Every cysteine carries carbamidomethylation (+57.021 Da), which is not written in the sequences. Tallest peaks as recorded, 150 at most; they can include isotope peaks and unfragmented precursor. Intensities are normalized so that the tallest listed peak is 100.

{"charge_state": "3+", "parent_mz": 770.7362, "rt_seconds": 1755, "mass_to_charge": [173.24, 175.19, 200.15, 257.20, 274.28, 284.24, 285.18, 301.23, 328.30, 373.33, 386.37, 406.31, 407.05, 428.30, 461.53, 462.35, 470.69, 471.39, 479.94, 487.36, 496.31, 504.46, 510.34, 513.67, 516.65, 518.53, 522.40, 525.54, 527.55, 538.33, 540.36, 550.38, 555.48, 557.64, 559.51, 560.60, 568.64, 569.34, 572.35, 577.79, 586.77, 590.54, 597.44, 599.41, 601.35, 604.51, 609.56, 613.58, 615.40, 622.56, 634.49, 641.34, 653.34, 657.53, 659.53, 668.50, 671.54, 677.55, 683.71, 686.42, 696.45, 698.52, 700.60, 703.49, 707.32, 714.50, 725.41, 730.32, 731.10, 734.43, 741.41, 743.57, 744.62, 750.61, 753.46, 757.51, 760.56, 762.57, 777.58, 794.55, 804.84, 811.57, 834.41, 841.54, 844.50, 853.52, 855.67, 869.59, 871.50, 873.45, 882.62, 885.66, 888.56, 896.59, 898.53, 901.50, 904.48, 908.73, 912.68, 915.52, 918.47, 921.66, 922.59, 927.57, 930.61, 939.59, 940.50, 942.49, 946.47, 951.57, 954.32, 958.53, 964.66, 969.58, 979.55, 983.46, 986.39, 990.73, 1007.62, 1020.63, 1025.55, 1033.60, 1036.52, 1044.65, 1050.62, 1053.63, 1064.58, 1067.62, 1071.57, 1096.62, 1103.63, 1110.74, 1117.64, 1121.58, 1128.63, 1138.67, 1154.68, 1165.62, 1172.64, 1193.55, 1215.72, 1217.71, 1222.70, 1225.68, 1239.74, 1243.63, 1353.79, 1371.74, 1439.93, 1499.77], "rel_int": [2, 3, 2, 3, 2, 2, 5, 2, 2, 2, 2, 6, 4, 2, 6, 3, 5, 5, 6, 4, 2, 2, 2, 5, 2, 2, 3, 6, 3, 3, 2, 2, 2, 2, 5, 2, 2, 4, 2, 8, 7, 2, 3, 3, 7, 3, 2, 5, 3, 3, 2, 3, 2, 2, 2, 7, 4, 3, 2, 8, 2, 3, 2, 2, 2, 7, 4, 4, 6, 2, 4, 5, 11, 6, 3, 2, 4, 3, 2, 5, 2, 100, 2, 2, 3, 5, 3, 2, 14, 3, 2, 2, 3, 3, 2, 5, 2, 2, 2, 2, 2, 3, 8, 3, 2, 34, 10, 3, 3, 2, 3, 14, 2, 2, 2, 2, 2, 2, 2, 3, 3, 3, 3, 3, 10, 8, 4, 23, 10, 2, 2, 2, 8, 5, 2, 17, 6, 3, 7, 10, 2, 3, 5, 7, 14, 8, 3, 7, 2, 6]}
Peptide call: FHTQTAGQSLTAQQPLNNVVR (99%)
Modified residues: none
Elemental formula: C99H160N32O32
Monoisotopic mass: 2309.1876 Da
Precursor mass error: -0.4 ppm
Observed mass: 2309.187 Da
Ion assignments:
- y7, 811.57
- y8, 939.59
- y9, 1067.62
- y10, 1138.67
- y11, 1239.74
- b9, 958.53
- b8, 871.50
- y9-NH3, 1050.62
- b10, 1071.57
- y8-NH3, 922.59
- b10-H2O, 1053.63
- b12, 1243.63
- b11-H2O++, 577.79
- b6 or b13++, 686.42
- y5, 601.35
- b13, 1371.74
- y6, 714.50
- b11, 1172.64
- b14, 1499.77
- b2, 285.18
- y7-NH3, 794.55
- y4, 487.36
- b7-H2O, 725.41
- b5, 615.40
- y1, 175.19
- y3, 373.33
- b4-H2O, 496.31
- b18++, 969.58

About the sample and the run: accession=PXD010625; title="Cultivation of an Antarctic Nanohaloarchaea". Experimental condition: run type: fraction series; organism: Candidatus Nanohaloarchaeum antarcticus with Halorubrum lacusprofundi (enrichment co-culture); material: cells (whole cell protein extract); extract: SDS-PAGE gel slice, in-gel trypsin digest; fraction: gel slice 52-95 kDa. Proteins were proteolysed with trypsin. What were the spectra measured on? Orbitrap Fusion Lumos. Fragments were measured at unit resolution, so match them within 0.5 m/z.